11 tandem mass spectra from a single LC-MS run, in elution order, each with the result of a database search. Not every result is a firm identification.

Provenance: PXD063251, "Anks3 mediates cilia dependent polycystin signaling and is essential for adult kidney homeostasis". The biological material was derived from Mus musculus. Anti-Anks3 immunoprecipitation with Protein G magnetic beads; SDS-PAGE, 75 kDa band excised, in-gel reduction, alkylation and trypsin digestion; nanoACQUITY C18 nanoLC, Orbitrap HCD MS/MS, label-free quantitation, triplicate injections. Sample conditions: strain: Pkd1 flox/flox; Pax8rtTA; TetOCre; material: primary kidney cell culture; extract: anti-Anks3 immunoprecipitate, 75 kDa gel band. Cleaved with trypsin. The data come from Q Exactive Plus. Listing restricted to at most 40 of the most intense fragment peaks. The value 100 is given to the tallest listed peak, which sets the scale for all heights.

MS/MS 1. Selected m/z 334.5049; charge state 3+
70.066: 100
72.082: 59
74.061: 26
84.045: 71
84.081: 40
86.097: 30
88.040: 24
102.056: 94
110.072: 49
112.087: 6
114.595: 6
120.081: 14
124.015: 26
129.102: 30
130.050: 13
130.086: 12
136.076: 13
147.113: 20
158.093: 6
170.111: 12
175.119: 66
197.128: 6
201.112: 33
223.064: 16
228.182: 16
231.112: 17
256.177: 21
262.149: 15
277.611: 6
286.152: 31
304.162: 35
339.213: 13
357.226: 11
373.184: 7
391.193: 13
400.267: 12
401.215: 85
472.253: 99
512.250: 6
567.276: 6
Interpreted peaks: immonium P = 70.07; b4 = 472.25; immonium E = 102.06; y3 = 401.22; immonium E-H2O = 84.05; y1 = 175.12; immonium V = 72.08; y2 = 304.16; y3(2+) = 201.11; y2-H2O = 286.15; immonium T = 74.06; immonium D = 88.04; b2 = 256.18; a2 = 228.18; b2-NH3(2+) = 120.08; b3-H2O = 339.21; b3-H2O(2+) = 170.11; b3 = 357.23; y1-NH3 = 158.09; immonium R-NH3 = 112.09; y4-H2O = 512.25
Top candidate: RVTDEPER - high, 99%
Precursor mass error: -0.9 ppm; Matched intensity: 71%

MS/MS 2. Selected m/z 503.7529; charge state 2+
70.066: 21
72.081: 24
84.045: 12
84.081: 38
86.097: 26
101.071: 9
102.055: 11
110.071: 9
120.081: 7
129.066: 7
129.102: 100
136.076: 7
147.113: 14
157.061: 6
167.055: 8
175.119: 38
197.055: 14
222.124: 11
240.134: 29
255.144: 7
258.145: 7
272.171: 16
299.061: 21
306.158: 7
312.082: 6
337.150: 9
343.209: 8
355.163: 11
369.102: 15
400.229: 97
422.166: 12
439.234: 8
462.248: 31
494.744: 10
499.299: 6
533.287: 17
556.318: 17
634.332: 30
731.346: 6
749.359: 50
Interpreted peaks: y7 = 749.36; immonium K-NH3 = 84.08; y1 = 175.12; y4 = 462.25; y6 = 634.33; b2-H2O = 240.13; immonium V = 72.08; y5 = 533.29; immonium E-H2O = 84.05; b3-H2O = 355.16; a1 = 102.06; p-H2O(2+) = 494.74; y8(2+) = 439.23; y2 = 306.16; b2 = 258.15; y7-H2O = 731.35
Top candidate: EKDTAGVMR - high, 99%
Precursor mass error: -0.1 ppm; Matched intensity: 42%

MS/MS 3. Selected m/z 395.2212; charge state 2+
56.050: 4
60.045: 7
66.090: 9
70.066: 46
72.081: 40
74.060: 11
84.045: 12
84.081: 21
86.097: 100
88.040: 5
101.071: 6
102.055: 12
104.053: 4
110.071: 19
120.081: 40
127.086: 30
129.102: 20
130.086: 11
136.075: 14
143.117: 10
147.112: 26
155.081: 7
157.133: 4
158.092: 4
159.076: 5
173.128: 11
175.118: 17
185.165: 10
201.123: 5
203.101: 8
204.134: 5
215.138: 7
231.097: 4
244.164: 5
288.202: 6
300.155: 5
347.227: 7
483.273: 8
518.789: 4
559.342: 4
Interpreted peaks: immonium L/I = 86.10; y1 = 147.11; immonium K-NH3 = 84.08; y1-H2O = 129.10; immonium E = 102.06; immonium E-H2O = 84.05; a1 = 74.06; y1-NH3 = 130.09; a2 = 203.10; immonium D = 88.04; internal IDA = 300.16; y5 = 559.34; b2 = 231.10
Top candidate: TEIDALK - low, 60%

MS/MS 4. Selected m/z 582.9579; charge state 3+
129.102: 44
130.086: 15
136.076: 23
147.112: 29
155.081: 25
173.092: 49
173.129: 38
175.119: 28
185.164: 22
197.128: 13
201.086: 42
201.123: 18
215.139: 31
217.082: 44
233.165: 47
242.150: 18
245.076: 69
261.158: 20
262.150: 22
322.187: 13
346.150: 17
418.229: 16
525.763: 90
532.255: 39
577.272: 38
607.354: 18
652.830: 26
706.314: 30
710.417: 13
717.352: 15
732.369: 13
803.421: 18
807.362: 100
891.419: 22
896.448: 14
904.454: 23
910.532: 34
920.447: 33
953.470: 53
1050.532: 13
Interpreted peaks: b9-H2O = 953.47; a2 = 173.09; y1-H2O = 129.10; b2 = 201.09; p-NH3(3+) = 577.27; y1 = 147.11; y11(2+) = 652.83; y7 = 891.42; y1-NH3 = 130.09; y12(2+) = 717.35
Top candidate: AELEGLDKDQMLQEK - fairly high, 90%
Precursor mass error: +0.7 ppm; Matched intensity: 27%

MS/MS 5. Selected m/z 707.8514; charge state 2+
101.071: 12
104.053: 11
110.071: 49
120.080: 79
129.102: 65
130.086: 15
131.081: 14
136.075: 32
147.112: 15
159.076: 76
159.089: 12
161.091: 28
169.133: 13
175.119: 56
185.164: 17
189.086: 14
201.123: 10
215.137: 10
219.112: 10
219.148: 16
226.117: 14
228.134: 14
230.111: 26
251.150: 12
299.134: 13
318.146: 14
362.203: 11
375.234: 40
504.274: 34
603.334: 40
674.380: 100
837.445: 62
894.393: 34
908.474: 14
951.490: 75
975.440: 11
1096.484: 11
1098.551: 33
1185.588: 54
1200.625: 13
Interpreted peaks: y6 = 674.38; immonium F = 120.08; b2 = 159.08; y8 = 951.49; y7 = 837.45; y1 = 175.12; y10 = 1185.59; y3 = 375.23; b9-NH3 = 894.39; y4 = 504.27; y9 = 1098.55; immonium Y = 136.08; b3 = 230.11; a2 = 131.08; b4-H2O = 299.13; internal SI = 201.12
Top candidate: TGASFNYAVESIR - high, 99%
Precursor mass error: -0.4 ppm; Matched intensity: 63%

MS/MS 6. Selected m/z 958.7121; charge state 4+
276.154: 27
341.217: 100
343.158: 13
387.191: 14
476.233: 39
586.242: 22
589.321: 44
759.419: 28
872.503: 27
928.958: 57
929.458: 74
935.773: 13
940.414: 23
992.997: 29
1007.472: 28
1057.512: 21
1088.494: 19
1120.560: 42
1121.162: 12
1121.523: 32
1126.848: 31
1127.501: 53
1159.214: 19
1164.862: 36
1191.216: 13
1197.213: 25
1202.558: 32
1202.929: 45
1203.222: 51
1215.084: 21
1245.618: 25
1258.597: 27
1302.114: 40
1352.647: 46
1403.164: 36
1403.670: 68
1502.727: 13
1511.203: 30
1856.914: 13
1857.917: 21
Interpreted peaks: b3 = 341.22; y16(2+)+i = 929.46; b13 = 1403.67; y16(2+) = 928.96; y24(2+) = 1352.65; y5 = 589.32; y23(2+) = 1302.11; y4 = 476.23; y25(2+) = 1403.16; y32(3+) = 1202.56; y30(3+) = 1126.85; y17(2+) = 993.00; y7 = 759.42; y27(3+) = 1007.47; y22(2+) = 1258.60; y2 = 276.15; y8 = 872.50; y11 = 1245.62; y18(2+) = 1057.51; y21(2+) = 1215.08; y16+i = 1857.92; y29(3+) = 1088.49; y3-H2O = 387.19; y16 = 1856.91; y25(3+) = 935.77; internal NLD = 343.16
Top candidate: IINLDNESQTTSSSNNEKPEQEKEEDIAVLAEEK - high, 99%
Precursor mass error: +0.3 ppm; Matched intensity: 68%

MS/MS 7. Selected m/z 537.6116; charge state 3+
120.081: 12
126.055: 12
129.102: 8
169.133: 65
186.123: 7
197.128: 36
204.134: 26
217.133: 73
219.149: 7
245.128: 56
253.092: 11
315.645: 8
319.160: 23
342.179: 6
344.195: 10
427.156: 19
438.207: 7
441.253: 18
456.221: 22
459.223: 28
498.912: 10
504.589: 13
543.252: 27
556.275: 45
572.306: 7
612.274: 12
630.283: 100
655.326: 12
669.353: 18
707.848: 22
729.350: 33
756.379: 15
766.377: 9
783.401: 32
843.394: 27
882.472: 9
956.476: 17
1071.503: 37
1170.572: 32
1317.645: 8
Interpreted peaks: y6 = 630.28; internal PF-CO = 217.13; a2 = 169.13; internal PF = 245.13; internal PPFVD = 556.28; y10 = 1071.50; b2 = 197.13; y7 = 729.35; y11 = 1170.57; internal PFVD = 459.22; y5 = 543.25; y8 = 843.39; y2 = 204.13; y3 = 319.16; y4 = 456.22; y13(2+) = 707.85; internal SSHD = 427.16; b4 = 441.25; y9 = 956.48; y14(2+) = 756.38; y14(3+) = 504.59; y6-H2O = 612.27; immonium F = 120.08; internal HD = 253.09; internal PFV = 344.20; b8 = 882.47; y12 = 1317.65; y1-H2O = 129.10; y6(2+) = 315.65; internal PFVDL = 572.31; y2-H2O = 186.12; y4-H2O = 438.21; internal PPF = 342.18
Top candidate: VPPFVDLNVSSHDGK - high, 99%
Precursor mass error: +1.8 ppm; Matched intensity: 89%

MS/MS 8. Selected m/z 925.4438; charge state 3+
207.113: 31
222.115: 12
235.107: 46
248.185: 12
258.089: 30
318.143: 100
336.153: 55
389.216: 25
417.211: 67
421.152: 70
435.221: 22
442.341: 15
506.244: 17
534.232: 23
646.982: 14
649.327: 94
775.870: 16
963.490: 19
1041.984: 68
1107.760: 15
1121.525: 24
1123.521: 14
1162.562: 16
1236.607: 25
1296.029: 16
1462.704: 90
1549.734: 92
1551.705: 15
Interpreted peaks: b3-H2O = 318.14; y5 = 649.33; y13 = 1549.73; y12 = 1462.70; internal PC[Carbamidomethyl]Y = 421.15; y17(2+) = 1041.98; b4-H2O = 417.21; b3 = 336.15; b2 = 235.11; a2 = 207.11; internal PC[Carbamidomethyl] = 258.09; y3 = 389.22; y10 = 1236.61; b4 = 435.22; y8 = 963.49; y9 = 1123.52
Top candidate: AYTVVGTPC[Carbamidomethyl]YISPELC[Carbamidomethyl]EGKPYNQK - fairly high, 90%
Precursor mass error: +0.2 ppm; Matched intensity: 81%

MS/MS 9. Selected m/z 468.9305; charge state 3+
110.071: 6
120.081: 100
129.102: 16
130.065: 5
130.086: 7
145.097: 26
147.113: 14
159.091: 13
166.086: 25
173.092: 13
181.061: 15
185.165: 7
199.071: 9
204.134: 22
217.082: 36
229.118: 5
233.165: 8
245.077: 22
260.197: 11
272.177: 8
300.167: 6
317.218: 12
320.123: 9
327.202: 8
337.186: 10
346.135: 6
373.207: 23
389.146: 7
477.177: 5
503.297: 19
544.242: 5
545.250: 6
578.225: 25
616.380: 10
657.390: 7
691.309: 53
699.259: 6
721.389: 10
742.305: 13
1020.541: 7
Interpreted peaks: a2 = 145.10; y1-H2O = 129.10; y1 = 147.11; b2 = 173.09; y6 = 721.39; y6-CH4SO = 657.39; y1-NH3 = 130.09; y9 = 1020.54
Top candidate: TAVLDAIDALM[Oxidation]KK - fairly high, 90%
Precursor mass error: +0.2 ppm; Matched intensity: 16%

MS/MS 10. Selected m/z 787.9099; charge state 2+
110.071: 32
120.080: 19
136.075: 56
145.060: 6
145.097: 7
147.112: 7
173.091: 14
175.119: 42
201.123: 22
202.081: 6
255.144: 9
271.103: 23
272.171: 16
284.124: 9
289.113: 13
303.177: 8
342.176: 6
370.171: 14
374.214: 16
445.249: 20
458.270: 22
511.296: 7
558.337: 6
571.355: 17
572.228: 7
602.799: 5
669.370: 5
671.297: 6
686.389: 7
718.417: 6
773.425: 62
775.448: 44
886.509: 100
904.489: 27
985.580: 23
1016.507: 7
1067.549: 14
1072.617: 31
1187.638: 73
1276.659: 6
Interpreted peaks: y8 = 886.51; y11 = 1187.64; y7 = 773.43; y1 = 175.12; y10 = 1072.62; b4-H2O = 271.10; y9 = 985.58; internal LS = 201.12; y4 = 445.25; y3 = 374.21; b5-H2O = 370.17; b4 = 289.11; y2 = 303.18; b7-H2O = 572.23; y6 = 686.39; b8-H2O = 671.30; y5 = 558.34; b3 = 202.08; b2 = 145.06; y6-NH3 = 669.37
Top candidate: SGGSVDSVLSQIAAQR - high, 99%
Precursor mass error: -0.5 ppm; Matched intensity: 60%

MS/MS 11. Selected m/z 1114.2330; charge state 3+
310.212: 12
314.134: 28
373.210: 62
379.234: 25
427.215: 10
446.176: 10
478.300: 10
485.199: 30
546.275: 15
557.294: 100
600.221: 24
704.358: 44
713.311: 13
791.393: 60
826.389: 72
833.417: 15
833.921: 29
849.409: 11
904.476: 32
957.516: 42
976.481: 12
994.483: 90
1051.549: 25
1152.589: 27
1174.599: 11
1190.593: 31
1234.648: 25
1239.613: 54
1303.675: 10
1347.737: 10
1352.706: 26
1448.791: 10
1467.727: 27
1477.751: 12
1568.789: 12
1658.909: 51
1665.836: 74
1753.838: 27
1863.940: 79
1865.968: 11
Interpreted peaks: y5 = 557.29; b10 = 994.48; y17 = 1863.94; y15 = 1665.84; b8 = 826.39; y3 = 373.21; y7 = 791.39; y11 = 1239.61; y6 = 704.36; y8 = 904.48; b12 = 1190.59; internal PNSGE = 485.20; y15(2+)+i = 833.92; internal PTD = 314.13; y13 = 1467.73; y10 = 1152.59; y12 = 1352.71; y9 = 1051.55; y15(2+) = 833.42; internal PVL = 310.21; y14 = 1568.79; b15 = 1477.75; b10-H2O = 976.48; internal PAPVL = 478.30; b13 = 1303.68; internal PTDL = 427.22
Top candidate: ILDPNSGEPAPVLSSPTPTDLSTFLSFPSPEK - high, 99%
Precursor mass error: +0.3 ppm; Matched intensity: 78%